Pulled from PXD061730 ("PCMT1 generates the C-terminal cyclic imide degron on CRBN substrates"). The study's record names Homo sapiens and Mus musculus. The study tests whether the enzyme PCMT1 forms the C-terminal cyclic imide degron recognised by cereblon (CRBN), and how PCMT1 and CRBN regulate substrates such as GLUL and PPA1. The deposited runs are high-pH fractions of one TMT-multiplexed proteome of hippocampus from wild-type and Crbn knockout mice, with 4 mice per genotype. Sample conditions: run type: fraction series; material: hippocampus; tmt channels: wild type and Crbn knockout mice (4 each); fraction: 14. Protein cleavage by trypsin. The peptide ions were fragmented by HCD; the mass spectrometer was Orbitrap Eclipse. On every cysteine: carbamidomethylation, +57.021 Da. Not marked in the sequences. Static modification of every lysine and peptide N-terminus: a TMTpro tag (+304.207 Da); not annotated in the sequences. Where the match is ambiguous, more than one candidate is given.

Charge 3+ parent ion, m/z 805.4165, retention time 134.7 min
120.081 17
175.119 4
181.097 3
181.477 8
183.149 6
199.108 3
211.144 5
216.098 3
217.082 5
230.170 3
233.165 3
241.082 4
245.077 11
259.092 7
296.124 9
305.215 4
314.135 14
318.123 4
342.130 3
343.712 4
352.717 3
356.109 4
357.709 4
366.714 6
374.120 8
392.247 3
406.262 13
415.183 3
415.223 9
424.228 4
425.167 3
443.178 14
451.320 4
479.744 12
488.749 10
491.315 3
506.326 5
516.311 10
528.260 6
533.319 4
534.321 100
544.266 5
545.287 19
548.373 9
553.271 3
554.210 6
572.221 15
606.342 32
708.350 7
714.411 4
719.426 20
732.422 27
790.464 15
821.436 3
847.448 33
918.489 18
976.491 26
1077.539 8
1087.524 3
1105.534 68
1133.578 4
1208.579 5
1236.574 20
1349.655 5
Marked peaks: y1 +R = 175.119; y4 +PIC = 545.287; y5 +Y = 708.350; y6 +L = 821.436; y7 +P = 918.489; y9 +NT = 1133.578; y11 +SE = 1349.655; b1 +S = 392.247; b2 +V = 491.315; b3 +D = 606.342; b4 +L = 719.426; b5 +A = 790.464; y2-NH3 = 318.123; y4-NH3 = 528.260; immonium F = 120.081; intact tag = 305.215
Call: SVDLAQFSENTPLYPICR (confident, 99%)
Modifications: only the fixed ones | Mass error: +0.2 ppm | Bonds covered: 12 of 17 | Precursor neutral mass: 2413.228 Da | Order taken from the database: Q6-F7, S8-E9, N10-T11, P15-C17